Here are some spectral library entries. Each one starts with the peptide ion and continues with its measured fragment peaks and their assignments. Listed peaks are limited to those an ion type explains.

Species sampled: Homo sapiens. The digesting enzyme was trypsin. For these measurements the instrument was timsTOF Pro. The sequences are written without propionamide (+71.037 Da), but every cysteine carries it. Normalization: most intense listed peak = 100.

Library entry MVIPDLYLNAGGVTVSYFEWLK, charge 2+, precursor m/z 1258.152
[
> <203.121, 14> [a2]
> <231.118, 14> [b2]
> <528.286, 22> [a5]
> <556.287, 18> [b5]
> <669.374, 9> [b6]
> <722.389, 23> [y5]
> <832.431, 37> [b7]
> <885.455, 10> [y6]
> <945.507, 38> [b8]
> <954.474, 12> [y7-18]
> <972.477, 25> [y7]
> <1086.551, 100> [y19^2]
> <1130.597, 10> [b10]
> <1172.601, 36> [y9]
> <1249.633, 20> [p-17^2]
> <1385.683, 12> [y12]
]
Chance of being right: 99%